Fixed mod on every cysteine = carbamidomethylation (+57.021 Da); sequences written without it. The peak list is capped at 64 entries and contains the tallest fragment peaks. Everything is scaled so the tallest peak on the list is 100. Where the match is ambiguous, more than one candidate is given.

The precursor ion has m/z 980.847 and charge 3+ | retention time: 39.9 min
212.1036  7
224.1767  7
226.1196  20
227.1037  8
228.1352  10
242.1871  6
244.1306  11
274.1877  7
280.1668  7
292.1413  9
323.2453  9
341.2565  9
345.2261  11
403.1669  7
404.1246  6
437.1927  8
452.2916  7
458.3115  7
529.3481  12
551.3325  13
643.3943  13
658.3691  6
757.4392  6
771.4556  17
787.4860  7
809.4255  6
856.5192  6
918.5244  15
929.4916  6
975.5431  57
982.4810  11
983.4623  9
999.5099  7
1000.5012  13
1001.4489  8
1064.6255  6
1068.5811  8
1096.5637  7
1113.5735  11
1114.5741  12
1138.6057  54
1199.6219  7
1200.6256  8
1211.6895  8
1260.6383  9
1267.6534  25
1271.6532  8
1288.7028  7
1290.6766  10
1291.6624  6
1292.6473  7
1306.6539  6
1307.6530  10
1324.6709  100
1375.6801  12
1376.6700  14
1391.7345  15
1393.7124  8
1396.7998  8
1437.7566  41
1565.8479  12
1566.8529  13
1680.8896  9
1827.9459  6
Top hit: KLVQQNCELFDKLGEYGFQNALAVR
Confidence in the match: 99%
Runners-up: n/a
Mods: only the fixed ones; Calculated monoisotopic mass: 2939.4964 Da; Intensity explained: 70%; Cleavages seen: 18 of 24; Protein match: Albumin (ALB, Q6WDN9); Position in protein: 410-434; Observed mass: 2939.519 Da; Order taken from the database: K1-L2, Q4-E8, V24-R25
Identified fragments: 224.18 b2-H2O, 228.14 internal VQ, 242.19 b2, 244.13 internal DK, 274.19 y2, 323.25 b3-H2O, 341.26 b3, 345.23 y3, 403.17 internal CEL, 404.12 internal NCE, 452.29 b4-NH3, 458.31 y4, 529.35 y5, 643.39 y6, 771.46 y7, 918.52 y8, 975.54 y9, 982.48 b8-H2O, 983.46 b8-NH3, 1000.50 b8, 1096.56 b9-NH3, 1113.57 b9, 1114.57 b9 13C, 1138.61 y10, 1260.64 b10, 1267.65 y11, 1306.65 y12-H2O, 1307.65 y12-NH3, 1324.67 y12, 1375.68 b11, 1437.76 y13, 1565.85 y14, 1566.85 y14 13C, 1680.89 y15, 1827.95 y16

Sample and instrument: The study covers Rattus norvegicus and Cavia porcellus. Whole cochlear tissue from healthy guinea pigs and rats was profiled by label-free proteomics to build a cochlear proteome for each species and to compare protein expression between left and right ears. Proteins were separated by SDS-PAGE and gel slices analysed separately; only a subset of gel-slice runs from one animal per species is present here. Sample details: run type: fraction series; material: cochlea (whole tissue); health: healthy; extract: SDS-PAGE in-gel trypsin digest; fraction: gel slice 4. The digest was prepared with trypsin. The instrument was Q Exactive, and the fragmentation method was HCD.